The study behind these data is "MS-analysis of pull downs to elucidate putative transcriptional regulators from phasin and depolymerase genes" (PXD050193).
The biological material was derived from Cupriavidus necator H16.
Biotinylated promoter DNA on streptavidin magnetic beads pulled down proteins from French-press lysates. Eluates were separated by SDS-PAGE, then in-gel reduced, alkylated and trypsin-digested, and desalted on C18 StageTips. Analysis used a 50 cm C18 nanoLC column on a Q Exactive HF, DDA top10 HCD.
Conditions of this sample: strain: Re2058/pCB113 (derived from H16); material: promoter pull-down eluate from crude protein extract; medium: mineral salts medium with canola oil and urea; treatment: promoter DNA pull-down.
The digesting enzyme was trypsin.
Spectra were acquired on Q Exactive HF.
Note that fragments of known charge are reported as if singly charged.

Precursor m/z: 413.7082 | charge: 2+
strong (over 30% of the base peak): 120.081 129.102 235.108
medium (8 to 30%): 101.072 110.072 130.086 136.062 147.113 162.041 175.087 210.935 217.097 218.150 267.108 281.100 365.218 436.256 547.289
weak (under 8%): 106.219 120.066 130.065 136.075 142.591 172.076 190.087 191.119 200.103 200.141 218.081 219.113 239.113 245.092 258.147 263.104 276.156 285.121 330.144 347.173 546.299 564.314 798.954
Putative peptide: DFQAFAK
Certainty: confident
Other candidates: none close
Molecular formula: C39H55N9O11
Error: -0.3 ppm
Intensity explained: 65%
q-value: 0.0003
Protein: Predicted redox protein, regulator of disulfide-bond formation (H16_A2760, Q0K832)
Location: 46-52
Organism: Cupriavidus necator
Measured neutral mass: 825.402 Da
Order taken from the database: D1-F2
Explained peaks:
120.081	imm F
235.108	a2
129.102	y1-H2O
147.113	y1
218.150	y2
101.072	imm Q
130.086	y1-NH3
547.289	y5-NH3
436.256	y4
365.218	y3
564.314	y5
219.113	int. AF
347.173	int. FQA
191.119	int. AF-CO
200.141	y2-H2O
200.103	int. QA
263.104	b2
245.092	b2-H2O